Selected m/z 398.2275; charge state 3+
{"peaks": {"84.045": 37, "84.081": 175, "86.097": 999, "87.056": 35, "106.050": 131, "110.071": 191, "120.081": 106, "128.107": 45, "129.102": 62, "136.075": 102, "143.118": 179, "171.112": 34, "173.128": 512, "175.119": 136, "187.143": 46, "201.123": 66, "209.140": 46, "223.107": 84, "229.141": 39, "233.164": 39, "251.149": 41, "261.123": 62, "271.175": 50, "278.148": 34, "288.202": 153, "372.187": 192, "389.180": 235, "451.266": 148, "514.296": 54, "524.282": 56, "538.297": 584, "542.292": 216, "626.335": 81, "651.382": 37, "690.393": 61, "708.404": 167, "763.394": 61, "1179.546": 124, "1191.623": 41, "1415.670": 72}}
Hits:
  KGDAIGLSYLR (99%)
Precursor error: -0.4 ppm | Matched intensity: 71% | Bonds covered: 7 of 10 | From protein: Glucosylceramidase (SAMN05444388_101367, A0A1M5GEC4) | Position in protein: 99-109 | Taxon: Flavobacterium johnsoniae | Measured neutral mass: 1191.661 Da
Fragment ions:
84.081  K-NH3 immonium
86.097  L/I immonium
136.075  Y immonium
143.118  internal IG-CO
171.112  internal IG
173.128  internal LS-CO
175.119  y1
201.123  internal LS
271.175  y2-NH3
288.202  y2
372.187  b4
451.266  y3
514.296  a6
524.282  b6-H2O
538.297  y4
542.292  b6
651.382  y5
690.393  y6-H2O
708.404  y6

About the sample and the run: Origin (species): Flavobacterium johnsoniae. Recorded for this sample: strain: CJ1827 (streptomycin-resistant derivative of ATCC 17061); material: cell lysate; medium: Casitone Yeast Extract (CYE); extract: anti-GFP co-immunoprecipitation after DSSO cross-linking. The protease here was trypsin. MS used: Q Exactive Plus. These are deconvoluted peaks, so an ion of higher charge, the precursor included, can appear at its 1+ m/z.